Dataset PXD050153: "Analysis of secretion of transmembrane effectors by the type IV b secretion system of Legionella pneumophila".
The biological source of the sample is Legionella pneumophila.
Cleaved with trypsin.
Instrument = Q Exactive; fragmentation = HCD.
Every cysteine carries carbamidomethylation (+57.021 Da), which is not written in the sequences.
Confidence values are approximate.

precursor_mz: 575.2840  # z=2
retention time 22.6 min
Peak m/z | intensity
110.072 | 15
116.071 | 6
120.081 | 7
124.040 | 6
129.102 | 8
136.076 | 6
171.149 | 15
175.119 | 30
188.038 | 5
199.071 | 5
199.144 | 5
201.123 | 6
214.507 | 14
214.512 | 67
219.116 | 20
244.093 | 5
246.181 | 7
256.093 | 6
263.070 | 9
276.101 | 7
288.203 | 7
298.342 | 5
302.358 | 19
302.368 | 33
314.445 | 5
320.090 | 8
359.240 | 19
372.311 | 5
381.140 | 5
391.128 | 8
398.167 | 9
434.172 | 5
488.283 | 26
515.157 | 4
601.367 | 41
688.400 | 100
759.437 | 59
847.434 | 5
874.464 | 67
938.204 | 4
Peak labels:
- y1, 175.119
- y2, 288.203
- y3, 359.240
- y4, 488.283
- y5, 601.367
- y6, 688.400
- y7, 759.437
- y8, 874.464
- b3, 276.101
- b4, 391.128
- b5-CH4SO, 398.167
- int. SL, 201.123
- int. M[Oxidation]D, 263.070
- int. GM[Oxidation]D, 320.090
ID: AGM[Oxidation]DASLEALR
Match probability: 0.99
Modified residues: oxidation on M3; Error: +3.4 ppm; Cleavages seen: 8 of 10; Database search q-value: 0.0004; Observed mass: 1148.553 Da; Order not fixed by the main ion series: A1-M3